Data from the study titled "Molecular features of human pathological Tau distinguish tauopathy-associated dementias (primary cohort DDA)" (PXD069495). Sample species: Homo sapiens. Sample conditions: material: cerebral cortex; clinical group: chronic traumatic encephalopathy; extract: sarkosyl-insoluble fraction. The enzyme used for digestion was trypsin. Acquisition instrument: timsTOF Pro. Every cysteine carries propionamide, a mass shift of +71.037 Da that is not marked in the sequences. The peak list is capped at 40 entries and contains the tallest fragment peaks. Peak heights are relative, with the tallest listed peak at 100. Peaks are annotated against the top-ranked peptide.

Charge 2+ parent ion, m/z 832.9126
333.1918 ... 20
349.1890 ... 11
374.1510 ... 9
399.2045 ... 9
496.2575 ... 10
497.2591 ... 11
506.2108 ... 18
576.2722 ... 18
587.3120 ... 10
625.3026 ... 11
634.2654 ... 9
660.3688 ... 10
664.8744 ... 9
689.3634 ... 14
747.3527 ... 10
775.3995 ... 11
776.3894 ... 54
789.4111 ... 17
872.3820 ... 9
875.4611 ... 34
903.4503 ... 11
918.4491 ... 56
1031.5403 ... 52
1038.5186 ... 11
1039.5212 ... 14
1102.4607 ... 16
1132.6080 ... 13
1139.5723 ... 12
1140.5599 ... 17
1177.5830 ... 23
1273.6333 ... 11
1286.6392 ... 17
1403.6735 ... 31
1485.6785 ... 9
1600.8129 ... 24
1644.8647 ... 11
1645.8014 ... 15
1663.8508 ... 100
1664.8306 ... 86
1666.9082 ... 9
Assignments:
333.1918: y3
374.1510: b3-H2O
506.2108: b4
634.2654: b5
660.3688: y6
747.3527: b6
789.4111: y7
918.4491: y8
1031.5403: y9
1102.4607: b9-H2O
1273.6333: y11
Best candidate: LMM[Oxidation]NQLEEDLVSAR (0.70); else LM[Oxidation]MNQLEEDLVSAR (0.25)
Too few site-determining ions to place the modification firmly.
From protein: Citron Rho-interacting kinase (CIT, O14578); Species: Homo sapiens; Precursor neutral mass: 1663.811 Da